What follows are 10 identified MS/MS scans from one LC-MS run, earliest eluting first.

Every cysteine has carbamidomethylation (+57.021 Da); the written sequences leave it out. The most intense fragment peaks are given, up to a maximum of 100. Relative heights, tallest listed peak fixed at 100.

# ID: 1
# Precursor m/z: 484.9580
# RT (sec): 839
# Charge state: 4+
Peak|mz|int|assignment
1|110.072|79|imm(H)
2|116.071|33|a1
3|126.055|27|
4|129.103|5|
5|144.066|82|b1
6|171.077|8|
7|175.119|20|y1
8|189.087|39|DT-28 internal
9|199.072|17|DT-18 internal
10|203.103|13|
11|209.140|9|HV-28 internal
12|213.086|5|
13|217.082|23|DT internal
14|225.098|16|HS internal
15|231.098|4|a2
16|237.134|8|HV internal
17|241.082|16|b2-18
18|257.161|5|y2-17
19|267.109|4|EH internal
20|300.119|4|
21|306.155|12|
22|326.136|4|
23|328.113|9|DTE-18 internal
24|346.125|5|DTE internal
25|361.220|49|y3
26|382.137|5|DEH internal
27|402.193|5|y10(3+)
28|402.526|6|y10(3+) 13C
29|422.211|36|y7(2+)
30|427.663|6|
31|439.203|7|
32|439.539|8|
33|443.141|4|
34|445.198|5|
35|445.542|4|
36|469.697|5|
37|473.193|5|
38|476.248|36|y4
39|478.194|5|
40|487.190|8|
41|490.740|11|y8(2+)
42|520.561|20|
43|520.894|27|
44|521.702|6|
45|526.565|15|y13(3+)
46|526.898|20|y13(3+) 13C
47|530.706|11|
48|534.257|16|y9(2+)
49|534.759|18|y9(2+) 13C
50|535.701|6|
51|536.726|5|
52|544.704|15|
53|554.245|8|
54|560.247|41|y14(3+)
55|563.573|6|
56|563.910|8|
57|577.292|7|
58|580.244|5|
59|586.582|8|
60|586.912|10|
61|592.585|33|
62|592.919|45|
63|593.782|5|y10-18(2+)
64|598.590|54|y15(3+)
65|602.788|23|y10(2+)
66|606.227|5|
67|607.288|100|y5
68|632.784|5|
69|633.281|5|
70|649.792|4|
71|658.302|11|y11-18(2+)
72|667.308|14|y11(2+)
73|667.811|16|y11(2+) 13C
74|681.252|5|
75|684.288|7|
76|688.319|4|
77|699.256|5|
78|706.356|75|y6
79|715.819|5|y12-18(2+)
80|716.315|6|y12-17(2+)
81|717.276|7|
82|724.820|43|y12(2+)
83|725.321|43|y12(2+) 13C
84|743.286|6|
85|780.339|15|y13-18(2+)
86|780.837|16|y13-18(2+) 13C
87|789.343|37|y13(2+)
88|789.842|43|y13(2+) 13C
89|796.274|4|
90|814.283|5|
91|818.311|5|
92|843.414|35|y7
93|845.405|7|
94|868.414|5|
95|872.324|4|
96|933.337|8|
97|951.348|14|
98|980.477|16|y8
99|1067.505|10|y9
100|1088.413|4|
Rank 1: (ac)-TDTEDEHSHHVMDSVR
Probability correct: 99%
PTMs: acetylation on the N-terminus
Calculated mass: 1935.8017 Da
Taxon: Homo sapiens
Observed mass: 1935.803 Da

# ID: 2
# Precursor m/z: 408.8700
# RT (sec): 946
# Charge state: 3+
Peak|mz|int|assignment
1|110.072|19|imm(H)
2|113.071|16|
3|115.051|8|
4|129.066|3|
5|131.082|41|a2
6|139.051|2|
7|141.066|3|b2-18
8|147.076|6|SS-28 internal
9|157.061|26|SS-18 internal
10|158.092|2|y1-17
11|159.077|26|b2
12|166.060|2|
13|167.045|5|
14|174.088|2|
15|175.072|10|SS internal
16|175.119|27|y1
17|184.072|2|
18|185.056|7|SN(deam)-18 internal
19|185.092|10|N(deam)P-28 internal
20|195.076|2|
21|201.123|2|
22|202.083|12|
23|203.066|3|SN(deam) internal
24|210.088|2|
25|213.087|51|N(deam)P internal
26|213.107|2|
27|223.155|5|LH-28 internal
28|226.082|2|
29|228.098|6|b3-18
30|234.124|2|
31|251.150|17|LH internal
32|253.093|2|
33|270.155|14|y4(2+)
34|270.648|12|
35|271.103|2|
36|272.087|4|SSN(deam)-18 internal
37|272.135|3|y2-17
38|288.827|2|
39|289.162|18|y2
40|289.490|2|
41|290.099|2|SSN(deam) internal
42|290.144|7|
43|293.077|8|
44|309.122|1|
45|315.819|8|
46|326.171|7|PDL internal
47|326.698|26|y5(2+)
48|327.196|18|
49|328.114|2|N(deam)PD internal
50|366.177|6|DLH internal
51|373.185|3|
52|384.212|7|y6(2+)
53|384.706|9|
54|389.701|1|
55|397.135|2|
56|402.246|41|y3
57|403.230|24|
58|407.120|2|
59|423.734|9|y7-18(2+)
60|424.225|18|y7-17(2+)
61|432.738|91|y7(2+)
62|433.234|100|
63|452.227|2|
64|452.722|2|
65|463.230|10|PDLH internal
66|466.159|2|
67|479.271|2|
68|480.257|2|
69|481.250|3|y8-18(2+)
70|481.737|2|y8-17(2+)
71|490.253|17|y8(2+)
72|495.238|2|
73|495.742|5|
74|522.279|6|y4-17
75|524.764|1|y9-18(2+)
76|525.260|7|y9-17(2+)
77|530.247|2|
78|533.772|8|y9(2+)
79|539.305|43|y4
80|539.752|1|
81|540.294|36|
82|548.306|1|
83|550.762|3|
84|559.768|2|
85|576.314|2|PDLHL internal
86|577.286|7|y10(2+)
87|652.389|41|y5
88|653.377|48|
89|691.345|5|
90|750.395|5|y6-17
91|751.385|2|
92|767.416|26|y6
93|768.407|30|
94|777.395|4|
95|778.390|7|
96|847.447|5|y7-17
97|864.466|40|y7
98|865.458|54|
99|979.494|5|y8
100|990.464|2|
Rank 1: ASSN(deam)PDLHLNR
Probability correct: 99%
PTMs: deamidation on N4
Calculated mass: 1223.5895 Da
Taxon: Homo sapiens
Observed mass: 1223.588 Da

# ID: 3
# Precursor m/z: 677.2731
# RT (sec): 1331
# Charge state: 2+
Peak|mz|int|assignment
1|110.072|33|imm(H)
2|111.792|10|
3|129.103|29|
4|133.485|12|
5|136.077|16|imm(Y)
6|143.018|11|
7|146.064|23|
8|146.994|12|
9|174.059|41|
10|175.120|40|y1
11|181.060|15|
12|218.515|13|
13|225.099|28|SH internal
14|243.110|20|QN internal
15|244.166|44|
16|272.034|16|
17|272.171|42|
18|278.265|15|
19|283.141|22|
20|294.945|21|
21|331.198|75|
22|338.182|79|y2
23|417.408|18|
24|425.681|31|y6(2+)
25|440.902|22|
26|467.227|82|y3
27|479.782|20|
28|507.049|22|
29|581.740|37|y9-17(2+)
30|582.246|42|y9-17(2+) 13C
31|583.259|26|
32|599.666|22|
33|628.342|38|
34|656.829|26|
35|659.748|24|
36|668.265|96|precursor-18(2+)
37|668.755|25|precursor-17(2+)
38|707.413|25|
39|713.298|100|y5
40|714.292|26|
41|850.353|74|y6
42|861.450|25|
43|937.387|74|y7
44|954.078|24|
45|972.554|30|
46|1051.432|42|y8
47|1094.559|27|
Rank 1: (carb)-MQNSHMDEYR
Probability correct: 90%
PTMs: carbamylation on the N-terminus
Calculated mass: 1352.5238 Da
Taxon: Homo sapiens
Observed mass: 1352.532 Da

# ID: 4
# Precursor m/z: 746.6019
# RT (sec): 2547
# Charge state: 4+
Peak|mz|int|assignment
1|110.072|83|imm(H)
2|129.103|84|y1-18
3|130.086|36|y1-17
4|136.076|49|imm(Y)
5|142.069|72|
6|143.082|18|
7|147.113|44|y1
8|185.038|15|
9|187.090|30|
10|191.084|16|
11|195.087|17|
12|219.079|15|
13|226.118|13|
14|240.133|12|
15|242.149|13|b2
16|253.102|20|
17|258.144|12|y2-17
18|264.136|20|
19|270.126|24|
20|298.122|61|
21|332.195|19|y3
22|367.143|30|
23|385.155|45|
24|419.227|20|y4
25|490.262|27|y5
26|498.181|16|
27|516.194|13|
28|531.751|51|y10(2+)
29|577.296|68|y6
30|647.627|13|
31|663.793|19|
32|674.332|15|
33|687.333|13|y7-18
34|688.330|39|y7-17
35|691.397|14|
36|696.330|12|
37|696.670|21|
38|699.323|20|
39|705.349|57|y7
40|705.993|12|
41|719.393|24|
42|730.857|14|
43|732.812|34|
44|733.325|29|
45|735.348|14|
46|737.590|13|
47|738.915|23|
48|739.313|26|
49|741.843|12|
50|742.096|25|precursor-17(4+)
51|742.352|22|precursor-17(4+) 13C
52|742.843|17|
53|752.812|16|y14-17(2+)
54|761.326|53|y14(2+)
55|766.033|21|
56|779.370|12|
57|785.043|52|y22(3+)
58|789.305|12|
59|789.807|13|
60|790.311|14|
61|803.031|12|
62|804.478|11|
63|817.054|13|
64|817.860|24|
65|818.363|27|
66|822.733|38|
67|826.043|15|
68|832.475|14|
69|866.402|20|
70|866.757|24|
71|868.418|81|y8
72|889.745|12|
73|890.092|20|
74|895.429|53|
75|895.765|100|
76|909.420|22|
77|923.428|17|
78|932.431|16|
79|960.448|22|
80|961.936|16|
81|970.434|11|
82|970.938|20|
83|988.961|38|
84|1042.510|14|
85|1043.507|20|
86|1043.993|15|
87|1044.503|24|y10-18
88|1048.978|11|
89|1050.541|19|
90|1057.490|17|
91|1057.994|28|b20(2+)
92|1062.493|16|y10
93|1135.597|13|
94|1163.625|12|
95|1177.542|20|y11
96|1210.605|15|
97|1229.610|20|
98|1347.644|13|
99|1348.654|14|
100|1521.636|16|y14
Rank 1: LQSMLGSLRPAHLGPCSDGHYQSASGQK at M+1
Probability correct: 85%
Next best: something unlisted (15%)
PTMs: only the fixed ones
Calculated mass: 2981.4236 Da
Taxon: Homo sapiens
Observed mass: 2982.378 Da (M+1 peak)

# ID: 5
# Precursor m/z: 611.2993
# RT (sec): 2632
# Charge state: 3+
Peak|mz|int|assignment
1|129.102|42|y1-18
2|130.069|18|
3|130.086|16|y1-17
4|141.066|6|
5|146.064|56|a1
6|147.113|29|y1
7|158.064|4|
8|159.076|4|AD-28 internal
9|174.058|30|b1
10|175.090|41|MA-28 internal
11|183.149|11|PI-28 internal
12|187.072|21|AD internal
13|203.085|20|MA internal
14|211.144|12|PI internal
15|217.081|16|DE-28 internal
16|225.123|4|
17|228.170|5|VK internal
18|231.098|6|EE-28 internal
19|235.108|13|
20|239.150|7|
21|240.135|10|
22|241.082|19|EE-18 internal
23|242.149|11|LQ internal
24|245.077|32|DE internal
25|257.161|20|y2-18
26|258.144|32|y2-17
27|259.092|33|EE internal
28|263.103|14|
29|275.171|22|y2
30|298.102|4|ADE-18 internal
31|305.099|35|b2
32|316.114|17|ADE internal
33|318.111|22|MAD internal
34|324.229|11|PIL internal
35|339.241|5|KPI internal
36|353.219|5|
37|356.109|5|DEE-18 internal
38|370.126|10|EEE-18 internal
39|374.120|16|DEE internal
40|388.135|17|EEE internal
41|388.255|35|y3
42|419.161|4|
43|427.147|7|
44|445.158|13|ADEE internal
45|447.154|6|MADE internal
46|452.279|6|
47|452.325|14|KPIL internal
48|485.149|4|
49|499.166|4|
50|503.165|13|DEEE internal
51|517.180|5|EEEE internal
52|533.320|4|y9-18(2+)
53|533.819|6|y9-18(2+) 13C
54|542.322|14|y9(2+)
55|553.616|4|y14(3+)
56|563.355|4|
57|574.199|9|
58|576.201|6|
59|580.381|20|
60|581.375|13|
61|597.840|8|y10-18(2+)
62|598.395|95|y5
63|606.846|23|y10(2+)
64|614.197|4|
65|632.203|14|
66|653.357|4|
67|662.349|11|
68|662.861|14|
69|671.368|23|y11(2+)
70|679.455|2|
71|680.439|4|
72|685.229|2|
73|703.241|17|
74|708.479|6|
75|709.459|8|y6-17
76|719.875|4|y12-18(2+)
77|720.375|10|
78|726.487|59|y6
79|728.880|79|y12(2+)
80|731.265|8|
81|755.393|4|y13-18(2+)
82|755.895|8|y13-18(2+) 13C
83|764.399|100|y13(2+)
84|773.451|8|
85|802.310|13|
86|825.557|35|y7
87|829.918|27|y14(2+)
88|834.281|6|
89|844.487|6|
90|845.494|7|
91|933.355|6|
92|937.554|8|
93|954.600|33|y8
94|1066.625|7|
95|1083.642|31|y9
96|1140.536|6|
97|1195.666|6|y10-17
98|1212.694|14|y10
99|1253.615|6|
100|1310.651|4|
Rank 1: (ac)-MMADEEEEVKPILQK
Probability correct: 99%
PTMs: acetylation on the N-terminus
Calculated mass: 1830.8743 Da
Taxon: Homo sapiens
Observed mass: 1830.876 Da

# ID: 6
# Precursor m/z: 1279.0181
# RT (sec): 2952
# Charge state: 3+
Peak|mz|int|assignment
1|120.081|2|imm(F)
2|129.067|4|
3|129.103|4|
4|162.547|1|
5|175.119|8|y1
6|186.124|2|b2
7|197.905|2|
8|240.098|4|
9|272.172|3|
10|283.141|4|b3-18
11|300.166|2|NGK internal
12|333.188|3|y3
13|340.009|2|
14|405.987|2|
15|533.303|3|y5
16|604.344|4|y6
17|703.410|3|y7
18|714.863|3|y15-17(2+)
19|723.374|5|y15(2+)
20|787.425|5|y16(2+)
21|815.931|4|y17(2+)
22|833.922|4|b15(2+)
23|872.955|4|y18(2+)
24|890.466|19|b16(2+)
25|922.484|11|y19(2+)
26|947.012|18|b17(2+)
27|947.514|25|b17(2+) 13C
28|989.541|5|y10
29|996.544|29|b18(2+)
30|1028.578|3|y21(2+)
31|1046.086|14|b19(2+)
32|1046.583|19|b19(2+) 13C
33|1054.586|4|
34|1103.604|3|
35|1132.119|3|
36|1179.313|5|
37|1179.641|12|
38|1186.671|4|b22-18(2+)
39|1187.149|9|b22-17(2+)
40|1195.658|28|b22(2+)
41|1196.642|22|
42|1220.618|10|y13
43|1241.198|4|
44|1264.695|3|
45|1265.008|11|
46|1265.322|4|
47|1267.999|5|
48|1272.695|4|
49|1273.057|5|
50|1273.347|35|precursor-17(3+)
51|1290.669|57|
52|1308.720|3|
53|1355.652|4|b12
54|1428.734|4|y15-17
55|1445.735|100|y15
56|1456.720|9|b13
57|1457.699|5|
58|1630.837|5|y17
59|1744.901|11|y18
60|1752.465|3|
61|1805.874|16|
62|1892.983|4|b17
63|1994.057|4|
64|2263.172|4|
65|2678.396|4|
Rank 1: GKDYSFSSVRVETPLLLVVNGKPQGSSSQAVATVASR
Probability correct: 99%
PTMs: none
Calculated mass: 3834.0276 Da
Taxon: Homo sapiens
Observed mass: 3834.032 Da

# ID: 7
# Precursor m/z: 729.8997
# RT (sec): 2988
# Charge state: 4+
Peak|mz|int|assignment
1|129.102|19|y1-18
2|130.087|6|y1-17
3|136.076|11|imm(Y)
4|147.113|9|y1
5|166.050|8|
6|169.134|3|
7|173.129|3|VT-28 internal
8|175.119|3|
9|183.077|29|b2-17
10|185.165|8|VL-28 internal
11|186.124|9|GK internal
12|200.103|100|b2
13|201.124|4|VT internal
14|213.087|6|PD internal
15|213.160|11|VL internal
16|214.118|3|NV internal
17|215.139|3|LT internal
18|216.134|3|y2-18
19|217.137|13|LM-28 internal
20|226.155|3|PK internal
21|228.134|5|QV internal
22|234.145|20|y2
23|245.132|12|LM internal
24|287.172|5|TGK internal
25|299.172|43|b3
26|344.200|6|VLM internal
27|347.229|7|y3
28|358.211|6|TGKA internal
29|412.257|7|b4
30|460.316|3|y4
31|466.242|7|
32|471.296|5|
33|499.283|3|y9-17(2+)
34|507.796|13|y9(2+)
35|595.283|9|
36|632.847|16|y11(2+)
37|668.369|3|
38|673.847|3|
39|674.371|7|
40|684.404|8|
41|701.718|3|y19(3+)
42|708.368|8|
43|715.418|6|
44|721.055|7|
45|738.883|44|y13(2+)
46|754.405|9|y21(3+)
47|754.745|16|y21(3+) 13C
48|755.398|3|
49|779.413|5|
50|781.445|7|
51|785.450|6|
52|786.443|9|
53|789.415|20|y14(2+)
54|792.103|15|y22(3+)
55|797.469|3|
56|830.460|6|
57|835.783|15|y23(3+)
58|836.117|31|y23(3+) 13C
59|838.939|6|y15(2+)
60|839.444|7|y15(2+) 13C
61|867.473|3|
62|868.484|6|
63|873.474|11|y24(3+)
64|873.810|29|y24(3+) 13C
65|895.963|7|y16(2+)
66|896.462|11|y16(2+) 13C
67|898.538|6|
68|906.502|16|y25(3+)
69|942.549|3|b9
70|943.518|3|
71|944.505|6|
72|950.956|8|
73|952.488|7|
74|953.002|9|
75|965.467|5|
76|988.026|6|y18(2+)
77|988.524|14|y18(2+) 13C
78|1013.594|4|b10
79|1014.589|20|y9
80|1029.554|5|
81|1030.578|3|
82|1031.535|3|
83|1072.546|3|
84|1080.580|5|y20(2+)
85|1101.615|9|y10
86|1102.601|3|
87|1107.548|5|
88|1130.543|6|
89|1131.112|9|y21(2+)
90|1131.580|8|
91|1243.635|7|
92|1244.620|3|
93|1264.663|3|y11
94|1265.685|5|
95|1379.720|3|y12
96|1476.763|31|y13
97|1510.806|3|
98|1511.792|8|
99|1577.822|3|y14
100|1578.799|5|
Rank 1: AQVLMLTGKALNVTPDYSPKAEELLSK
Probability correct: 99%
PTMs: none
Calculated mass: 2915.5678 Da
Taxon: Homo sapiens
Observed mass: 2915.570 Da

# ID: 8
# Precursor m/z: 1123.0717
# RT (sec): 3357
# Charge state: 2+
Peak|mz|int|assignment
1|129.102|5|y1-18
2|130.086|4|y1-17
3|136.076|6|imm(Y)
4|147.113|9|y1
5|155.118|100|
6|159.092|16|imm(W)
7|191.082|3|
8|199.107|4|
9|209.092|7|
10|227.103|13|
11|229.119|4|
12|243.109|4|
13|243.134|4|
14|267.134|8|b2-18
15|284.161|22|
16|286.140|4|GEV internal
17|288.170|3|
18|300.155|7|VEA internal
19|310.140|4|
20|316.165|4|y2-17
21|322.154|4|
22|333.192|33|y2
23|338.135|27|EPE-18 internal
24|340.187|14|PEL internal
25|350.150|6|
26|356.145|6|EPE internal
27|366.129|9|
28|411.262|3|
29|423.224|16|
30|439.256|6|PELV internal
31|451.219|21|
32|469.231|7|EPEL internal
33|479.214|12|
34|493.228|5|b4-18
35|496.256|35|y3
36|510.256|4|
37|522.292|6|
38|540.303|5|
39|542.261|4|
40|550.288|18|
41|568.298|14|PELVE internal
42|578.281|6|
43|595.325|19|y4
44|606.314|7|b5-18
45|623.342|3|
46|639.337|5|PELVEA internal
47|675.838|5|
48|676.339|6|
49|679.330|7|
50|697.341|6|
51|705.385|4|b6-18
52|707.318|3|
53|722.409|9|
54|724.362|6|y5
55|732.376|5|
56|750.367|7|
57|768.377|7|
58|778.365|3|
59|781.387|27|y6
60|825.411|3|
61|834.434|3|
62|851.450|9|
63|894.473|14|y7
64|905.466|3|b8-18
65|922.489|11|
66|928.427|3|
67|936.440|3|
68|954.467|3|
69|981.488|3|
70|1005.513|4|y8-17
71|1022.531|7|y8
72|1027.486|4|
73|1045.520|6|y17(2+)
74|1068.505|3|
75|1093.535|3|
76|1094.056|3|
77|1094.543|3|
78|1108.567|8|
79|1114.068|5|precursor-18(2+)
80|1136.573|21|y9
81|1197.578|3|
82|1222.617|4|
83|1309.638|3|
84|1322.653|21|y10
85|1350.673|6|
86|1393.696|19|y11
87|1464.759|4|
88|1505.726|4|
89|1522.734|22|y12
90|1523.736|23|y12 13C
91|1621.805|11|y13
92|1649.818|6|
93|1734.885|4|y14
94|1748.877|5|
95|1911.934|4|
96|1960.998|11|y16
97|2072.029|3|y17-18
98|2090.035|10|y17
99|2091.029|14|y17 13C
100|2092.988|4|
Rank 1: (ac)-LEPELVEAWNQLGEVYWK
Probability correct: 90%
PTMs: acetylation on the N-terminus
Calculated mass: 2244.1103 Da
Taxon: Homo sapiens
Observed mass: 2244.129 Da

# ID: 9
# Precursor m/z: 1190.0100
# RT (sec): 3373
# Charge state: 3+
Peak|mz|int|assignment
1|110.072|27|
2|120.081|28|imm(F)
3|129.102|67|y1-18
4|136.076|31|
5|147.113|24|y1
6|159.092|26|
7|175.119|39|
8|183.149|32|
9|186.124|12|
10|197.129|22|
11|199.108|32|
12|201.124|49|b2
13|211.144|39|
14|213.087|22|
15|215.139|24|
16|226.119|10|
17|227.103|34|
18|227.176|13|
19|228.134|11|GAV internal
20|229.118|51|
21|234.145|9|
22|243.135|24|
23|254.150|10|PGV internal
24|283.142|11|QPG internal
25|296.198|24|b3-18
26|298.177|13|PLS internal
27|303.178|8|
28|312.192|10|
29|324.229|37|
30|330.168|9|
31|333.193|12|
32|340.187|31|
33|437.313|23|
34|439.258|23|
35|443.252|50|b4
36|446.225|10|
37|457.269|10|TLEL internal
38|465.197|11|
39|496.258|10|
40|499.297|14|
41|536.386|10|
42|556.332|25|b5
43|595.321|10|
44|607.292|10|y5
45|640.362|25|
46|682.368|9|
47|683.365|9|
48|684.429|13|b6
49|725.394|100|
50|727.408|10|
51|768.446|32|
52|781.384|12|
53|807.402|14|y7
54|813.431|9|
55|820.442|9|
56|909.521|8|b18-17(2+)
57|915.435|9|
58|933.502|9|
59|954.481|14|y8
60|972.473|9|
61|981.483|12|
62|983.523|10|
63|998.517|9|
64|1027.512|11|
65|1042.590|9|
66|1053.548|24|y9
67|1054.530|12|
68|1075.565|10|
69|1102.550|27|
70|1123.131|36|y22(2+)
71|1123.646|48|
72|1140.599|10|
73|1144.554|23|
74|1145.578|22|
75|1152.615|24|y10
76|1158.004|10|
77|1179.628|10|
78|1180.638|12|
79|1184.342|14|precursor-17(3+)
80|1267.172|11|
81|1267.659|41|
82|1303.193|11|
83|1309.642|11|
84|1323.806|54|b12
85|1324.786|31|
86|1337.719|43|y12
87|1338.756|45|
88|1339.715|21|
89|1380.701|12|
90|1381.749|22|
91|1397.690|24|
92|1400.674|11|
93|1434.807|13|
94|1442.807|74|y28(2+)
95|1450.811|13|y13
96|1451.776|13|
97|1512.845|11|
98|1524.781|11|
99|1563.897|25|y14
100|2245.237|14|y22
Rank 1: VTLELKPLSTLQPGVNSGAVILGKVVFSLTTEEK
Probability correct: 90%
PTMs: none
Calculated mass: 3567.0175 Da
Taxon: Homo sapiens
Observed mass: 3567.008 Da

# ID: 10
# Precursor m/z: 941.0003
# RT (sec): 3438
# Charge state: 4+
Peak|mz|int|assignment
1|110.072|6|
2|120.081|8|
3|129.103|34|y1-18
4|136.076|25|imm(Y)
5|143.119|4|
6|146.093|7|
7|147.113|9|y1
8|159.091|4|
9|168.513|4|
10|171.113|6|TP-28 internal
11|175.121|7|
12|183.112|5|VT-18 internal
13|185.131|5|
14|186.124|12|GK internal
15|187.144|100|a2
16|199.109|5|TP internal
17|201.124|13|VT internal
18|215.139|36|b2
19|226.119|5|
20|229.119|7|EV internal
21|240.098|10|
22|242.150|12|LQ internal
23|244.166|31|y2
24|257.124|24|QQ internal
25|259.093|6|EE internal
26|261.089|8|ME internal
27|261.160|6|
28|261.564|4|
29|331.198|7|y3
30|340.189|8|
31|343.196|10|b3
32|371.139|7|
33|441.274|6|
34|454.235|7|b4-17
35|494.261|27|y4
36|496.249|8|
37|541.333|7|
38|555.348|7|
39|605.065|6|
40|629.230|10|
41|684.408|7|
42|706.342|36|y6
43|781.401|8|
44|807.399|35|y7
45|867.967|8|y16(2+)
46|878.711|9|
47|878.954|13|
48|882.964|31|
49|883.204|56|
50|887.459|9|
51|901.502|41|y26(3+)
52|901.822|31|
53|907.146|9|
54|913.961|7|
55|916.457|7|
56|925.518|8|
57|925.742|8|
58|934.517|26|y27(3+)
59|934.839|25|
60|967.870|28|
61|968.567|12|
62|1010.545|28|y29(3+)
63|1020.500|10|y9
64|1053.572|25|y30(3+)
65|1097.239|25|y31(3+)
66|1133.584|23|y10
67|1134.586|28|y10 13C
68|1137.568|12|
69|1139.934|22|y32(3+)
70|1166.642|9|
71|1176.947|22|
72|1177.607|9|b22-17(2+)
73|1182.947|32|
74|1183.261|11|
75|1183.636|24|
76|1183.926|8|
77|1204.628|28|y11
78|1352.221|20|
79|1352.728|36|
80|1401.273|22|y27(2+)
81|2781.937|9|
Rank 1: TLQQMEEVVGSVQGKAQVLMLTGKALNVTPDYSPK at M+1
Probability correct: 85%
Next best: something unlisted (15%)
PTMs: none
Calculated mass: 3758.9587 Da
Taxon: Homo sapiens
Observed mass: 3759.972 Da (M+1 peak)

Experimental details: This one is from Homo sapiens. The protease used was trypsin. The data were collected using HCD fragmentation.